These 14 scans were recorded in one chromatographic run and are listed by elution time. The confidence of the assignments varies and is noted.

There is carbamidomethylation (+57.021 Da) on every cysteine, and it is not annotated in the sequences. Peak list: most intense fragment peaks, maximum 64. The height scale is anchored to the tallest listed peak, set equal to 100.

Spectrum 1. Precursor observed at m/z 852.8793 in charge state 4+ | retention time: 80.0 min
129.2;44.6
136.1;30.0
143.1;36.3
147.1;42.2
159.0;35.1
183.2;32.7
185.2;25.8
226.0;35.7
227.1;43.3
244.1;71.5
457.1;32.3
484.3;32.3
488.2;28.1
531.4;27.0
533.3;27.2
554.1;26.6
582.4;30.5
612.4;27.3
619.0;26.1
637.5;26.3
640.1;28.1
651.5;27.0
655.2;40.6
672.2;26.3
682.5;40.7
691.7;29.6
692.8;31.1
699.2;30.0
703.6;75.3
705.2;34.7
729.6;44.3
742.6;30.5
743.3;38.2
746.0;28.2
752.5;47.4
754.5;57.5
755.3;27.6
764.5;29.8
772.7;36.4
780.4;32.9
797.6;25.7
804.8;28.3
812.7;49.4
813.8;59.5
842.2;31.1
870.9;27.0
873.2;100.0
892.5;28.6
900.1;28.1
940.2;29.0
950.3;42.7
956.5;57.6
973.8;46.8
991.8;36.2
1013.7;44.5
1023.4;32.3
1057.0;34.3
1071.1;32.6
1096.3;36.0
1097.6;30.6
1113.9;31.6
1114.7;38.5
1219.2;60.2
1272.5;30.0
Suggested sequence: AADQADESS[+79.9663]PLLSPSNSN[+0.9840]HPSEHPQQDLNNK
Assignment confidence: 0.50
Other contenders: AADQADESS[+79.9663]PLLSPSN[+0.9840]SNHPSEHPQQDLNNK, probability 0.25
Precursor neutral mass: 3407.488 Da
Peak labels under the best match:
129.2: y1-H2O
143.1: b2
147.1: y1
457.1: b5
488.2: y4
554.1: b6-H2O
873.2: y15²⁺
956.5: y8
973.8: y17²⁺

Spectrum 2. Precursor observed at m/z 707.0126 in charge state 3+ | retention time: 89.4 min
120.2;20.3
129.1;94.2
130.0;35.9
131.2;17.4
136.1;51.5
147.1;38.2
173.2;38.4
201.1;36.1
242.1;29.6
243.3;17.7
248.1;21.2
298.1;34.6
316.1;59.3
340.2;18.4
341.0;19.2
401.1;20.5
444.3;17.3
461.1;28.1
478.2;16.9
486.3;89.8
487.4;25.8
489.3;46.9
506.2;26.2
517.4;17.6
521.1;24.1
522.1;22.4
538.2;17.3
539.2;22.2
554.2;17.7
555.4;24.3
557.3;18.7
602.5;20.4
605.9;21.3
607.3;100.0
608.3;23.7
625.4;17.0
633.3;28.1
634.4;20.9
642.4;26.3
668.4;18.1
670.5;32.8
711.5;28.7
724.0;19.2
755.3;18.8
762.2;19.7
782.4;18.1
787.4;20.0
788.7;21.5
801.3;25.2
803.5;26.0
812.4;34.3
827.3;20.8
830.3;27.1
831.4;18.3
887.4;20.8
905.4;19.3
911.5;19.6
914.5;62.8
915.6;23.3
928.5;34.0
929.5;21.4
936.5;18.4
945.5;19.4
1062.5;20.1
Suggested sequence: LSDIKLEDFETSSS[+79.9663]PNKK isolated at M+1
Assignment confidence: 0.90
Calculated mass: 2116.9929 Da
Precursor neutral mass: 2118.016 Da (M+1 peak)
Residues the ladder does not order: L1-S2, I4-K5, E7-D8, F9-E10, S12-S14, P15-K17
Peak labels:
120.2: immonium F
129.1: y1-H2O
147.1: y1
173.2: a2
201.1: b2
298.1: b3-H2O
316.1: b3
486.3: y4
487.4: y4 13C
555.4: y5-H3PO4
557.3: b5
642.4: y6-H3PO4
670.5: b6
827.3: y7
914.5: b8
915.6: b8 13C
928.5: y8
929.5: y8 13C

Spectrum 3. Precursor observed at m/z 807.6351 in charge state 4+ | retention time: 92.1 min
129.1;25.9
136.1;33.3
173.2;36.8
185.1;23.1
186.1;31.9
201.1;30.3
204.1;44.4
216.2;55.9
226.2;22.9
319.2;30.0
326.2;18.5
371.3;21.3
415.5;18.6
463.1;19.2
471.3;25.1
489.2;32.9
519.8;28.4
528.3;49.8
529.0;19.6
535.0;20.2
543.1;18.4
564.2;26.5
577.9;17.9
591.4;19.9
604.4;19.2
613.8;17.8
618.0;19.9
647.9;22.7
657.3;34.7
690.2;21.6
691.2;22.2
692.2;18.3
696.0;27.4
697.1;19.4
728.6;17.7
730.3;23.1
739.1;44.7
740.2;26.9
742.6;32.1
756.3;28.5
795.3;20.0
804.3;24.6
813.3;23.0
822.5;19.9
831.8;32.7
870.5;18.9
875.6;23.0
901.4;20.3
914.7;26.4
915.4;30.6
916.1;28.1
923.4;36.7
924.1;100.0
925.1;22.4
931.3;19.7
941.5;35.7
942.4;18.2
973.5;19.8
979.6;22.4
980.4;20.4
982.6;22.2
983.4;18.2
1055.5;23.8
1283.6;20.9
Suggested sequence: YQNHNVGQNVEPS[+79.9663]SVLSPQHQISN[+0.9840]GLDGK
Assignment confidence: 0.55
Other contenders: YQNHNVGQNVEPSSVLS[+79.9663]PQHQISNGLDGK isolated at M+1, probability 0.20; YQNHNVGQNVEPSS[+79.9663]VLSPQHQISNGLDGK isolated at M+1, probability 0.10
Precursor neutral mass: 3226.511 Da
Peak labels under the best match:
129.1: y1-H2O
136.1: immonium Y
186.1: y2-H2O
204.1: y2
319.2: y3
471.3: b8²⁺ or y5-H2O
489.2: y5
528.3: b9²⁺
543.1: b4
577.9: b10²⁺
604.4: y6
647.9: y12²⁺
657.3: b5
739.1: y14-H2O²⁺
756.3: b6
804.3: y8
813.3: b7
924.1: b16²⁺ or y18-H3PO4²⁺
941.5: b8
942.4: b8 13C
979.6: y27³⁺
1055.5: b9
1283.6: b11

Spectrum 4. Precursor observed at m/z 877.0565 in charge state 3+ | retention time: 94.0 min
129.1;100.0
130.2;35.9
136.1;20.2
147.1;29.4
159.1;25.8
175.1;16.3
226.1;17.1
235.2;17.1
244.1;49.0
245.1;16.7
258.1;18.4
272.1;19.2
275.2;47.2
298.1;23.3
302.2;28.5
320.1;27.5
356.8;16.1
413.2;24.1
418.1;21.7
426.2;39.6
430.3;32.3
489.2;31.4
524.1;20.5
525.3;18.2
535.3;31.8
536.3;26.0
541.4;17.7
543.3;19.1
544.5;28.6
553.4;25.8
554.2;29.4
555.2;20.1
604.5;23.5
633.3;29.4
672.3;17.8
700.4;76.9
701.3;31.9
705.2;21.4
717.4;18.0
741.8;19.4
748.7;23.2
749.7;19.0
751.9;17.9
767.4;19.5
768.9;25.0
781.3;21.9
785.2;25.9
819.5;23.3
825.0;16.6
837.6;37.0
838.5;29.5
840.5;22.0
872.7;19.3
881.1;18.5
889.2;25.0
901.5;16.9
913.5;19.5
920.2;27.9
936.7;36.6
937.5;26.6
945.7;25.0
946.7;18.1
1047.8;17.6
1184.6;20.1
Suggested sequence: WDKIELS[+79.9663]DDS[+79.9663]DVEVHPNVDKK isolated at M+1
Assignment confidence: 0.99
Calculated mass: 2627.1194 Da
Precursor neutral mass: 2628.148 Da (M+1 peak)
Residues the ladder does not order: W1-K3, L6-D8, D9-E13, P16-N17, V18-D19
Peak labels:
129.1: y1-H2O
147.1: y1
159.1: immonium W
258.1: y2-NH3
272.1: b4²⁺
275.2: y2
302.2: b2 or y5²⁺
413.2: b3-NH3
430.3: b3
489.2: y4
543.3: b4
672.3: b5
700.4: y6
701.3: y6 13C
767.4: b6-H2O
781.3: y13²⁺
819.5: y7-H2O
837.6: y7
936.7: y8
937.5: y8 13C

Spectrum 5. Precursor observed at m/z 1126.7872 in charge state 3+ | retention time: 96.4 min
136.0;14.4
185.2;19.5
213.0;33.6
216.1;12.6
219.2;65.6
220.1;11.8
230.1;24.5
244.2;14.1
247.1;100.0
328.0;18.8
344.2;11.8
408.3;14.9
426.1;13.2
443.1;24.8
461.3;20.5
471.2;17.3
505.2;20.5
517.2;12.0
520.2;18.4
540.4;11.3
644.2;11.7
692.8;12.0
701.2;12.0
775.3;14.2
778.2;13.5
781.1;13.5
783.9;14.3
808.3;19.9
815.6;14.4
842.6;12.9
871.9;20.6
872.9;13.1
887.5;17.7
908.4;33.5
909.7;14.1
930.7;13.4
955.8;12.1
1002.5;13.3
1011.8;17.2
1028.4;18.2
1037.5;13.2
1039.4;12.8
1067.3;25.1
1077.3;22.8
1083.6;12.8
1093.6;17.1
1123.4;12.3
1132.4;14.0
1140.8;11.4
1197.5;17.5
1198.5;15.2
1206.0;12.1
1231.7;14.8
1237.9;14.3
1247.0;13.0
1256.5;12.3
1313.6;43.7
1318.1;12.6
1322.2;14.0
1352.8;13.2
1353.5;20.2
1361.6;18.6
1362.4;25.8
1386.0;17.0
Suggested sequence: unidentified
Precursor neutral mass: 3377.340 Da

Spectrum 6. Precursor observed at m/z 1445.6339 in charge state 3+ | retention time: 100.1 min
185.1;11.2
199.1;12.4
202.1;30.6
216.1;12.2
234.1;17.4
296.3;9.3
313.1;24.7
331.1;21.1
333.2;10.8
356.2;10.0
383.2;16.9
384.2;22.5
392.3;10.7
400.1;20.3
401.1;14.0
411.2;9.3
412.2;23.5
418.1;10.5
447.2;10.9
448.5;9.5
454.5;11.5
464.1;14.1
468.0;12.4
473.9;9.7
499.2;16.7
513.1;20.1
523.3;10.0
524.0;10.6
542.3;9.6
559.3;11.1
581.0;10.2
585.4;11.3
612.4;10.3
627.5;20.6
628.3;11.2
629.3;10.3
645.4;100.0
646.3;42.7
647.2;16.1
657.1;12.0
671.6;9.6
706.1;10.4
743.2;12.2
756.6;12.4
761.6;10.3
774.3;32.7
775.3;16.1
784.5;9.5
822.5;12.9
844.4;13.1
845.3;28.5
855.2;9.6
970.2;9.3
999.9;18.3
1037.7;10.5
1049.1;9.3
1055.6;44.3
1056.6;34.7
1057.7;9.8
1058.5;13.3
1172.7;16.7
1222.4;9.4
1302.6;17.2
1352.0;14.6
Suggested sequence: SNESLDDNEEEDGVTGTTTEDVTGTSREET[+79.9663]PLAEPTNVSK isolated at M+1
Assignment confidence: 0.45
Other contenders: SNESLDDNEEEDGVTGTTTEDVTGTS[+79.9663]REETPLAEPTNVSK isolated at M+1, probability 0.15; SNESLDDNEEEDGVTGTTTEDVT[+79.9663]GTSREETPLAEPTNVSK isolated at M+1, probability 0.10; SNESLDDNEEEDGVTGTTTEDVTGT[+79.9663]SREETPLAEPTNVSK isolated at M+1, probability 0.10
Precursor neutral mass: 4333.880 Da (M+1 peak)
Peak labels under the best match:
185.1: b2-NH3
202.1: b2
216.1: y2-H2O
234.1: y2
313.1: b3-H2O
331.1: b3
333.2: y3
400.1: b4-H2O
418.1: b4
447.2: y4
645.4: y6
743.2: b7-H2O
774.3: y7
775.3: y7 13C
845.3: y8
1055.6: y10
1056.6: y10 13C

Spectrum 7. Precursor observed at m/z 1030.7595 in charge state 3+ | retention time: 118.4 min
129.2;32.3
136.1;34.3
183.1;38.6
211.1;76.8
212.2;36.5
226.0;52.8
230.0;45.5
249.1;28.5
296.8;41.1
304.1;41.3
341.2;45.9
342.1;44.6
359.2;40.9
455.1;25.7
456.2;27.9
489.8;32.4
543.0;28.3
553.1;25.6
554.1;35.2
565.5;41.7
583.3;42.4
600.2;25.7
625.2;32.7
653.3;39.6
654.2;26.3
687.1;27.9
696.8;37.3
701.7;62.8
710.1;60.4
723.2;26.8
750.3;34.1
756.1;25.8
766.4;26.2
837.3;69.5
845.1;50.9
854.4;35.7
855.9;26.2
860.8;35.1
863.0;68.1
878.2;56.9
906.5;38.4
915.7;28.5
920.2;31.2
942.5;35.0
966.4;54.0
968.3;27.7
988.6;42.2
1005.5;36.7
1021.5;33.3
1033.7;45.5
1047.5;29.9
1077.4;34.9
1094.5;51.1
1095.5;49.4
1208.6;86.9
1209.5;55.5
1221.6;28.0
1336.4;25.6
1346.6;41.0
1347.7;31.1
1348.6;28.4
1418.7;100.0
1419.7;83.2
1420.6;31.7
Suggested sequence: NPNEDY[+79.9663]EDDSEGLLPLNQESNAETCR isolated at M+1
Assignment confidence: 0.55
Other contenders: NPNEDYEDDS[+79.9663]EGLLPLNQESNAETCR isolated at M+1, probability 0.35
Precursor neutral mass: 3089.257 Da (M+1 peak)
Peak labels under the best match:
455.1: b4
565.5: y4
723.2: b12²⁺
750.3: y6
766.4: y13²⁺
837.3: y7
966.4: y8
1094.5: y9
1208.6: y10
1209.5: y10 13C
1418.7: y12
1419.7: y12 13C

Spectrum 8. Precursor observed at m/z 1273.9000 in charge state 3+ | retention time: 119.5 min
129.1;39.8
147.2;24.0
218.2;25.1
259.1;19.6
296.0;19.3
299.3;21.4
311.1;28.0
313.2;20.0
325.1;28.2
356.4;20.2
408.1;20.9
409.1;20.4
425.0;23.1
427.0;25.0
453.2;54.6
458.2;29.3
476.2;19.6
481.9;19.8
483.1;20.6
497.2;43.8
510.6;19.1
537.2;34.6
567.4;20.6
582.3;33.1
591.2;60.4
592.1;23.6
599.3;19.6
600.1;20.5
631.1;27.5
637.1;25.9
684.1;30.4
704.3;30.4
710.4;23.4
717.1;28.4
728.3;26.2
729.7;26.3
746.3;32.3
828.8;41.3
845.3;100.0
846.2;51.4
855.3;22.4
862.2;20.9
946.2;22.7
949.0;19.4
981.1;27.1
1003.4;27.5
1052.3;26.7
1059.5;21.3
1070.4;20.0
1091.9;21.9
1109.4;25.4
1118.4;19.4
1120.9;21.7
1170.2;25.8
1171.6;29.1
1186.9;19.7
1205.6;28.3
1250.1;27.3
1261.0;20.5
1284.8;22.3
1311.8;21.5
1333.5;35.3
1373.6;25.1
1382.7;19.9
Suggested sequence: SNDEDGKVPQLS[+79.9663]EPPEEEPNTIEEEELIDEEAK isolated at M+1
Assignment confidence: 0.70
Other contenders: SNDEDGKVPQLSEPPEEEPNT[+79.9663]IEEEELIDEEAK isolated at M+1, probability 0.20
Precursor neutral mass: 3818.678 Da (M+1 peak)
Peak labels under the best match:
129.1: y1-H2O
147.2: y1
218.2: y2
458.2: y4-H2O
476.2: y4
591.2: y5
592.1: y5 13C
600.1: b6-H2O
704.3: y6
728.3: b7-H2O
746.3: b7
845.3: b8
846.2: b8 13C
1070.4: b10
1186.9: b21²⁺
1333.5: y11

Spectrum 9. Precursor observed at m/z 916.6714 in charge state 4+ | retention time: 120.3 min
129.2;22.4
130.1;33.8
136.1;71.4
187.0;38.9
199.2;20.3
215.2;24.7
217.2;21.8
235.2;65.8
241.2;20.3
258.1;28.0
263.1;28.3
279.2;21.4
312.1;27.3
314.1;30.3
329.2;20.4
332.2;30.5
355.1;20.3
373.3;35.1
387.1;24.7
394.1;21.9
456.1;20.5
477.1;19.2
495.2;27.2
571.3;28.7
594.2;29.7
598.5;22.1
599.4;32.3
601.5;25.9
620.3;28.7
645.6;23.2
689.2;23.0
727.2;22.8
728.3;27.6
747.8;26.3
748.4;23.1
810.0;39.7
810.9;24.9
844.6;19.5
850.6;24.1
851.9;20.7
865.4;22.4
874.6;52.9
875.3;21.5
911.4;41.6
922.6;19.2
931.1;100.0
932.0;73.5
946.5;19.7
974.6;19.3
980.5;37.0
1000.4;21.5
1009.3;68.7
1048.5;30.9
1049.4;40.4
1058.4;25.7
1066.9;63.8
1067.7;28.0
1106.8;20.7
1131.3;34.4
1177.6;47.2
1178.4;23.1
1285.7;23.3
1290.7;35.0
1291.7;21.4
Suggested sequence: VYDDTIGDVDT[+79.9663]QEDGVIETNIIEHYKSEQEK isolated at M+1
Assignment confidence: 0.75
Other contenders: VYDDT[+79.9663]IGDVDTQEDGVIETNIIEHYKSEQEK isolated at M+1, probability 0.25
Precursor neutral mass: 3662.656 Da (M+1 peak)
Peak labels under the best match:
129.2: y1-H2O
130.1: y1-NH3
136.1: immonium Y
235.2: a2
258.1: y2-H2O
263.1: b2
387.1: y3-NH3
594.2: b5
620.3: y5
689.2: b6-H2O
748.4: y6
810.0: y13²⁺
874.6: y14²⁺
911.4: y7
931.1: y15²⁺
980.5: y16²⁺
1009.3: y17²⁺
1048.5: y8
1066.9: y18²⁺
1131.3: y19²⁺
1177.6: y9
1178.4: y9 13C
1285.7: y21²⁺
1290.7: y10
1291.7: y10 13C

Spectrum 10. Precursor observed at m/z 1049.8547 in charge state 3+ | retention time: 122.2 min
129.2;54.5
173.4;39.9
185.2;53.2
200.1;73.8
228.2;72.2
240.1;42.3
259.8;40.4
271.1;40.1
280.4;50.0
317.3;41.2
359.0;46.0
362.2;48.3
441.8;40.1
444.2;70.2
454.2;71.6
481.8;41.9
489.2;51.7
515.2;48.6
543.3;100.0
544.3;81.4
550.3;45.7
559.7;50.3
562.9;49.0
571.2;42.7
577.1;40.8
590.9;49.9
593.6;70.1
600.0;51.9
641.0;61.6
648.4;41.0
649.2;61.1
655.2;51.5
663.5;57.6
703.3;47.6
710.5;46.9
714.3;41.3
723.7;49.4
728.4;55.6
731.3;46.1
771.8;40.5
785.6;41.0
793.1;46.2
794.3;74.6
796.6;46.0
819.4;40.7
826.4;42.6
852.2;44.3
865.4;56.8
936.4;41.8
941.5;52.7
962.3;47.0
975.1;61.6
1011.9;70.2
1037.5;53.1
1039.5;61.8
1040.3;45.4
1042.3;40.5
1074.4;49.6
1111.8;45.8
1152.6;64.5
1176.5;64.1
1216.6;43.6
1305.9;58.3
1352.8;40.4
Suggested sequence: RAFS[+79.9663]VPADDLSGQVASLSLDTAAPQDHGLK isolated at M+1
Assignment confidence: 0.99
Calculated mass: 3145.5081 Da
Precursor neutral mass: 3146.542 Da (M+1 peak)
Residues the ladder does not order: R1-A2, F3-D9, L10-L17, S18-L19, P24-D26, G28-K30
Peak labels:
200.1: a2
228.2: b2
317.3: y3
444.2: b4-H3PO4
454.2: y4
543.3: b5-H3PO4
600.0: b12-H3PO4²⁺
794.3: y7
826.4: b8-H3PO4
865.4: y8
936.4: y9
941.5: b18²⁺ or b9-H3PO4
1037.5: y10
1039.5: b9
1040.3: b9 13C
1152.6: y11
1352.8: y13

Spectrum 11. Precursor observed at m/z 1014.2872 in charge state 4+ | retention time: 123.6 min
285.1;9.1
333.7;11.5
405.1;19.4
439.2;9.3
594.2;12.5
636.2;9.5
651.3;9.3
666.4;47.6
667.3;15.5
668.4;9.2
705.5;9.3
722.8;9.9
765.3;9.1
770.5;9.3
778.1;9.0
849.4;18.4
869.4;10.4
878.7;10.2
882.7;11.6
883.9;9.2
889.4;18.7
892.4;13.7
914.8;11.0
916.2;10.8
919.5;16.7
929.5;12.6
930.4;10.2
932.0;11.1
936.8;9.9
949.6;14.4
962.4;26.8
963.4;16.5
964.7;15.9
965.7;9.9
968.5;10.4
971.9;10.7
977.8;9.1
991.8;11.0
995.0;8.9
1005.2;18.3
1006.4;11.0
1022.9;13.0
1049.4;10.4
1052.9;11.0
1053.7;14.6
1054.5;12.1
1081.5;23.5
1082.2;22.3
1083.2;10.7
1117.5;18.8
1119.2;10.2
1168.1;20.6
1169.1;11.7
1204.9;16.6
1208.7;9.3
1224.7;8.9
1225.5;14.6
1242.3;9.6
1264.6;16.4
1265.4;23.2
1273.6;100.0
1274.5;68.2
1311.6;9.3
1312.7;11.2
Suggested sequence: RNS[+79.9663]VNIGALCEDVPNTAGPHIARPVTINNLIPPSLPR isolated at M+1
Assignment confidence: 0.60
Other contenders: RNS[+79.9663]VNIGALCEDVPNTAGPHIARPVTIN[+0.9840]NLIPPSLPR, probability 0.15; RNS[+79.9663]VNIGALCEDVPNTAGPHIARPVTINN[+0.9840]LIPPSLPR, probability 0.10
Precursor neutral mass: 4053.120 Da (M+1 peak)
Peak labels under the best match:
333.7: b6-H3PO4²⁺ or y6²⁺
439.2: b4-H3PO4
651.3: b5
666.4: y6
667.3: y6 13C
892.4: y8 or b8
1081.5: y20²⁺
1117.5: y21²⁺
1168.1: y22²⁺
1224.7: y23²⁺
1273.6: y24²⁺
1311.6: b12-H3PO4 or b25-H3PO4²⁺

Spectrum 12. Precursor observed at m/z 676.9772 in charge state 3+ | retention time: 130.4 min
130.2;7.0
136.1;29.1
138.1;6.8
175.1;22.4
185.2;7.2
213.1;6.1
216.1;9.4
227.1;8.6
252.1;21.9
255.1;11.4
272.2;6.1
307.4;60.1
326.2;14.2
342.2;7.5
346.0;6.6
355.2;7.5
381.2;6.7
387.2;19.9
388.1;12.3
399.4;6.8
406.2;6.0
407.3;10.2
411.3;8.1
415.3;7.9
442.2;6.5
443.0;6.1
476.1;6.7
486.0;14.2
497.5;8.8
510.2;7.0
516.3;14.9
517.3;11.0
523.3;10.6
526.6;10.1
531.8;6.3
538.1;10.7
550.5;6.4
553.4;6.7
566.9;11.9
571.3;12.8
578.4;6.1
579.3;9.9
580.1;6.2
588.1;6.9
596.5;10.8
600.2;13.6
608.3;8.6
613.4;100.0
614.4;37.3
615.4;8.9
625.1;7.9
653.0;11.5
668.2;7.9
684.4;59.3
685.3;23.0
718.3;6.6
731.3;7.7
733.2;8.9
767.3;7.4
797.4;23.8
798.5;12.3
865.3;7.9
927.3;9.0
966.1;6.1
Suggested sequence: DRPEDALLT[+79.9663]EELEFDR isolated at M+1
Assignment confidence: 0.99
Calculated mass: 2026.8885 Da
Precursor neutral mass: 2027.910 Da (M+1 peak)
Residues the ladder does not order: D1-P3, E4-D5, L8-D15
Peak labels:
175.1: y1
185.2: b3²⁺
255.1: b2-NH3
307.4: b5²⁺
399.4: b7²⁺
497.5: b9-H3PO4²⁺
613.4: b5
614.4: b5 13C
684.4: b6
685.3: b6 13C
797.4: b7
798.5: b7 13C
927.3: b15²⁺

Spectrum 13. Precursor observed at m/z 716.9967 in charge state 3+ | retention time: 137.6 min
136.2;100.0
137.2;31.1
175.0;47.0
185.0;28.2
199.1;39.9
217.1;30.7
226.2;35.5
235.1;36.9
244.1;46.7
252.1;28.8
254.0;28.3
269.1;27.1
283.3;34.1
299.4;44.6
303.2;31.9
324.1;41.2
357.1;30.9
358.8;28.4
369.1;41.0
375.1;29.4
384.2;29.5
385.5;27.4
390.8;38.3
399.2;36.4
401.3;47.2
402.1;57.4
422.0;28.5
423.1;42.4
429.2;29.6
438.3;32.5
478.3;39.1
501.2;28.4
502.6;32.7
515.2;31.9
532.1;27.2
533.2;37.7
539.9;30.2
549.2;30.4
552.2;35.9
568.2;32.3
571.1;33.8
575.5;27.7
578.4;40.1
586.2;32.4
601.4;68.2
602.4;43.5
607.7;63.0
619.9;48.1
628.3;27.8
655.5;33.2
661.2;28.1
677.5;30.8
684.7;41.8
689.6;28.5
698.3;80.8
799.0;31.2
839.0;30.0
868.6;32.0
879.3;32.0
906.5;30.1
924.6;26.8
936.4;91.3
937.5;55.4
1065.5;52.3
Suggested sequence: SPAIS[+79.9663]SAELFEGYDSLPER isolated at M+1
Assignment confidence: 0.45
Other contenders: SPAISS[+79.9663]AELFEGYDSLPER isolated at M+1, probability 0.25; S[+79.9663]PAISSAELFEGYDSLPER isolated at M+1, probability 0.25
Precursor neutral mass: 2147.968 Da (M+1 peak)
Peak labels under the best match:
136.2: immonium Y
175.0: y1
185.0: b2
358.8: y6²⁺
369.1: b4
384.2: y3-NH3
401.3: y3
438.3: b5-H3PO4
601.4: y5
879.3: y7
936.4: y8 or b9
1065.5: y9

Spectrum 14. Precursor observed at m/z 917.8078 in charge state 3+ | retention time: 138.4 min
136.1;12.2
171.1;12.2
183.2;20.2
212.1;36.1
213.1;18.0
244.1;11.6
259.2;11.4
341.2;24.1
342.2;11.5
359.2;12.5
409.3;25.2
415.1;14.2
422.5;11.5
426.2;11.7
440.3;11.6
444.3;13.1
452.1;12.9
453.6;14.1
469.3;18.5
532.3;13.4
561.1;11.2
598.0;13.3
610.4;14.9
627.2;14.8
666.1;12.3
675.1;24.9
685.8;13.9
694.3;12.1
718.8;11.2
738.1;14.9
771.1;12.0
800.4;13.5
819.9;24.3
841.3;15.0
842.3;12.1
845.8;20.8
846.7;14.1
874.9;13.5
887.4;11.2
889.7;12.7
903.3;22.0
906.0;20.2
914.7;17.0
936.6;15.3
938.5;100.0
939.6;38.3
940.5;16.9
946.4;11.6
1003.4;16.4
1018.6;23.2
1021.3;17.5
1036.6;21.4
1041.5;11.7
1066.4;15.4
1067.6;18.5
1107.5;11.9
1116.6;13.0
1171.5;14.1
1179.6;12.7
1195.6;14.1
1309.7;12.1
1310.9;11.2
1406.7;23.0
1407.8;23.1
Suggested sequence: KLS[+79.9663]EPIDASLPLPNEQPTIFAYAR isolated at M+1
Assignment confidence: 0.85
Other contenders: KLSEPIDAS[+79.9663]LPLPNEQPTIFAYAR isolated at M+1, probability 0.15
Calculated mass: 2749.3728 Da
Precursor neutral mass: 2750.402 Da (M+1 peak)
Residues the ladder does not order: K1-E4, P5-L12, P17-I19, F20-R24
Peak labels under the best match:
136.1: immonium Y
409.3: y3 or b3
440.3: b4-H3PO4
610.4: y5-NH3
627.2: y5
938.5: y8
939.6: y8 13C
1003.4: b9-H2O
1036.6: b10-H3PO4
1066.4: y9
1107.5: y20²⁺
1116.6: b10-H2O
1171.5: b21²⁺ or y21²⁺
1195.6: y10
1309.7: y11
1406.7: y12
1407.8: y12 13C

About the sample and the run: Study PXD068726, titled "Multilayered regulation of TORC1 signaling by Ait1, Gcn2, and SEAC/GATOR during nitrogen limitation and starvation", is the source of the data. The sample is from Saccharomyces cerevisiae. Protease for the digest: trypsin. Which instrument? Orbitrap Fusion Lumos. Fragment masses are of low resolution, good to about 0.5 m/z.